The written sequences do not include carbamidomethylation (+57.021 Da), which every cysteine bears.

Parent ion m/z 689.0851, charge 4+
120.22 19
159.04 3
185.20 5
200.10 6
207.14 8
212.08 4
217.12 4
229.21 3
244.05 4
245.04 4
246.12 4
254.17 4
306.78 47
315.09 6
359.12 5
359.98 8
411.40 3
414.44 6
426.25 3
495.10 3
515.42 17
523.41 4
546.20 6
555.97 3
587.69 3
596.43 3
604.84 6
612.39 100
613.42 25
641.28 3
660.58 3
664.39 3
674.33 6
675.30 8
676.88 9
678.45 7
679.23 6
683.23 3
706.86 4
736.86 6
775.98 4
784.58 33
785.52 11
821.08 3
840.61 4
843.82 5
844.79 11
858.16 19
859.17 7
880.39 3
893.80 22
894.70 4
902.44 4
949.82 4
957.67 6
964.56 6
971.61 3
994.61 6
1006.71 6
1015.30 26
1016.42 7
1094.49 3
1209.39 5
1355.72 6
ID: MLVDSHCHLDFPDFAQDIPGVIAR (prob. 0.99)
Mods: only the fixed ones
Theoretical neutral mass: 2752.3101 Da
Precursor error: +0.4 ppm
Backbone bonds with an ion: 10 of 23
Annotation: 120.22 [imm F] | 217.12 [a2] | 229.21 [y2-NH3] | 306.78 [y6²⁺] | 515.42 [y5] | 546.20 [b5] | 604.84 [b10²⁺] | 612.39 [y6] | 613.42 [y6+i] | 678.45 [b11²⁺] | 784.58 [b13²⁺] | 840.61 [y8] | 858.16 [b14²⁺] | 893.80 [b15²⁺] | 957.67 [b16²⁺] | 1015.30 [b17²⁺] | 1355.72 [b11]

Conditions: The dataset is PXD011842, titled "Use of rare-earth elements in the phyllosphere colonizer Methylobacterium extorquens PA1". The biological source of the sample is Methylorubrum extorquens PA1. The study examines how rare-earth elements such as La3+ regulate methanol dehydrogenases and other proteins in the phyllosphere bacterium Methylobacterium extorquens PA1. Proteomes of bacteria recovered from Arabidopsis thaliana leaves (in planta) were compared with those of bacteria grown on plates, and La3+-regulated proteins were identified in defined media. Sample details: strain: PA1; material: bacterial cells. Proteins were cut into peptides with trypsin. Run on Orbitrap Fusion, fragmented with HCD. Fragment tolerance: 0.5 m/z.